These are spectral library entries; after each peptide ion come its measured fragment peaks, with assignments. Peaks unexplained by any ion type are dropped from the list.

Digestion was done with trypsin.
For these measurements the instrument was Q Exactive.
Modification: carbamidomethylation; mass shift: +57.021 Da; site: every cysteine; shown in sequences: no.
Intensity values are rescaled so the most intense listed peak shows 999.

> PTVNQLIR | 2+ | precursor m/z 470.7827
- 70.066 | 999 <imm P>
- 72.082 | 77 <imm V>
- 86.097 | 60 <imm L/I>
- 171.114 | 253 <a2>
- 173.129 | 35 <internal TV-CO>
- 175.120 | 115 <y1>
- 181.098 | 145 <b2-H2O>
- 199.109 | 191 <b2>
- 201.125 | 16 <internal TV>
- 243.110 | 20 <internal NQ>
- 280.167 | 52 <b3-H2O>
- 288.206 | 31 <y2>
- 298.179 | 12 <b3>
- 356.194 | 16 <internal NQL>
- 401.288 | 44 <y3>
- 412.222 | 14 <b4>
- 462.273 | 25 <precursor-NH3^2+>
- 512.323 | 11 <y4-NH3>
- 529.349 | 53 <y4>
- 626.366 | 18 <y5-NH3>
- 643.392 | 265 <y5>
- 725.436 | 17 <y6-NH3>
- 742.461 | 369 <y6>
- 825.500 | 25 <y7-H2O>
- 826.482 | 17 <y7-NH3>
- 843.509 | 342 <y7>
Match probability: 99%

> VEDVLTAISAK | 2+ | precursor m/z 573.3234
- 84.046 | 73 <imm E-H2O>
- 84.082 | 111 <imm K-NH3>
- 86.097 | 618 <imm L/I>
- 102.056 | 158 <imm E>
- 129.103 | 385 <y1-H2O>
- 147.114 | 76 <y1>
- 201.125 | 999 <a2>
- 215.141 | 83 <internal LT>
- 229.119 | 470 <b2>
- 245.079 | 89 <internal ED>
- 305.183 | 240 <y3>
- 344.147 | 479 <b3>
- 418.268 | 75 <y4>
- 489.306 | 125 <y5>
- 590.355 | 347 <y6>
- 703.438 | 384 <y7>
- 802.505 | 112 <y8>
- 917.536 | 499 <y9>
- 1046.585 | 161 <y10>
Match probability: 99%